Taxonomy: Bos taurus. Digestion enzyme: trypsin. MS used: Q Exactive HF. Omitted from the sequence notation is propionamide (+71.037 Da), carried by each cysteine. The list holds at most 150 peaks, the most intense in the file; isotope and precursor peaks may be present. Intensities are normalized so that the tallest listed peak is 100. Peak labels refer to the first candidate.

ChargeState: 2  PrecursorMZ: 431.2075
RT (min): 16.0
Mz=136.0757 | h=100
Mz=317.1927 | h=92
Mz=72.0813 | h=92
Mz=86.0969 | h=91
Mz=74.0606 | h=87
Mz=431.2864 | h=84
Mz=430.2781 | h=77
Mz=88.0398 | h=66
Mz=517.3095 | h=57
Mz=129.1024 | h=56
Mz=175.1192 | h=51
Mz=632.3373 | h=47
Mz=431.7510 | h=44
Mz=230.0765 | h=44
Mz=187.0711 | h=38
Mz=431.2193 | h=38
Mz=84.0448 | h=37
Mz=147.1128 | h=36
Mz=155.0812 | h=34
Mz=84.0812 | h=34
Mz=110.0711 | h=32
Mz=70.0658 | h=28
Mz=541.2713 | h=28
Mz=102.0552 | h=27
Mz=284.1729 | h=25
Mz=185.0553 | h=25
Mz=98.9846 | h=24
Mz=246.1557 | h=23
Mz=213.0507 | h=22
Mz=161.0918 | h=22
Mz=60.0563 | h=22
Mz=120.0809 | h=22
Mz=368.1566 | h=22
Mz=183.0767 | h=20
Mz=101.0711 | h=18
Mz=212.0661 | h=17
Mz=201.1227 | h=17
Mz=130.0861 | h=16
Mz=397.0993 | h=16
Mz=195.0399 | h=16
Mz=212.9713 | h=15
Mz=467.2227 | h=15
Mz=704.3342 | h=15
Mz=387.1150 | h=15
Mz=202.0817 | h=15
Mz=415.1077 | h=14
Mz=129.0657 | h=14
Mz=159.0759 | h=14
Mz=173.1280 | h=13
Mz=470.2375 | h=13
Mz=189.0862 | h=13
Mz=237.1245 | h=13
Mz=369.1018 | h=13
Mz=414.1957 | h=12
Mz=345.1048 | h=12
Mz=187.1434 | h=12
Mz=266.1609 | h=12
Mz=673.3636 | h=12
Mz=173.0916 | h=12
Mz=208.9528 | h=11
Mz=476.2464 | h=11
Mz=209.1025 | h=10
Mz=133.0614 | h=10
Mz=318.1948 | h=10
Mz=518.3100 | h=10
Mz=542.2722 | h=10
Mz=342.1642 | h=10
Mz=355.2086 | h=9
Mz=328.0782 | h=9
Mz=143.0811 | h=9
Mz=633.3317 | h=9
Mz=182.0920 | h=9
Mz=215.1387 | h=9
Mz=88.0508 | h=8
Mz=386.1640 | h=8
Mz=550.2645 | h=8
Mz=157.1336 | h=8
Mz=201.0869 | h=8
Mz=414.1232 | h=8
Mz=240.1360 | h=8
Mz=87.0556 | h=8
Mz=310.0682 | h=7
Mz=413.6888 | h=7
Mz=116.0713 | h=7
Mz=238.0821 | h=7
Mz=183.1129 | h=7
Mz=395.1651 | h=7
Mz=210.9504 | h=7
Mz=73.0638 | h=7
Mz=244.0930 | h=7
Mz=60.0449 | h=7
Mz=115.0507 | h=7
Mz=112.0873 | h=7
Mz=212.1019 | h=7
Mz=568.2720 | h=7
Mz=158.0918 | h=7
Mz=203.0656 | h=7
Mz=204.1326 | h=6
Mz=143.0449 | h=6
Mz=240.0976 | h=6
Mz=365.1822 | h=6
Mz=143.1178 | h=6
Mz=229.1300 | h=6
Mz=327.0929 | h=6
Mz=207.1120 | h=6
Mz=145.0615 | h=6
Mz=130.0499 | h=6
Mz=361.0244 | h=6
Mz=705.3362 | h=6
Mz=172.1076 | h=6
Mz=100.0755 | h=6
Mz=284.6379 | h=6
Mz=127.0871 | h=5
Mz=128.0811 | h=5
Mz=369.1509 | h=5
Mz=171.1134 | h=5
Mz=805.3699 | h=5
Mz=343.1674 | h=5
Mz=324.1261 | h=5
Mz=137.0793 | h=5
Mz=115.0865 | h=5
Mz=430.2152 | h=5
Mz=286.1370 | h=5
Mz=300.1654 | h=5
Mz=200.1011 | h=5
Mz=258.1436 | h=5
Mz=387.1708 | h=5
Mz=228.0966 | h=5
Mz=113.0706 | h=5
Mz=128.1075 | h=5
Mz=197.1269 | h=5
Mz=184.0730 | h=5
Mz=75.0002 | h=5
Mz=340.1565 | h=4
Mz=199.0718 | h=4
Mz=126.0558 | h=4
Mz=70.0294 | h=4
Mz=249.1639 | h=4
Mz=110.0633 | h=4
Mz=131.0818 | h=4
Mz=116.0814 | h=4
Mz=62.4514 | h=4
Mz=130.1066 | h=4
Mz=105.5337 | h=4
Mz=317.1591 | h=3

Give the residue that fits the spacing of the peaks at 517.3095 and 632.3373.
gap=115.0278; residue=aspartate (D); residue mass=115.0269

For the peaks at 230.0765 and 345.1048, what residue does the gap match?
Gap of 115.0283 observed, consistent with residue mass 115.0269 for aspartate (D).

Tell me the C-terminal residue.
Arginine, written R.

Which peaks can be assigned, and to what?
y1: 175.1192
y2: 246.1557
y3: 317.1927
y5: 517.3095
y6: 632.3373
b2: 230.0765
b3: 345.1048
y1-17: 158.0918
y2-17: 229.1300
y3-17: 300.1654
y7-17^2: 365.1822
b2-18: 212.0661
b2-17: 213.0507
b3-18: 327.0929
b3-17: 328.0782
b4-18: 414.1232
b4-17: 415.1077
a1: 88.0398
a2: 202.0817
imm. S: 60.0449
imm. L/I: 86.0969
imm. N: 87.0556
imm. R-17: 112.0873
y3 13C: 318.1948
y5 13C: 518.3100

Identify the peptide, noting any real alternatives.
1. DNDSLAAR (99%)

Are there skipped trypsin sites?
Count: 0.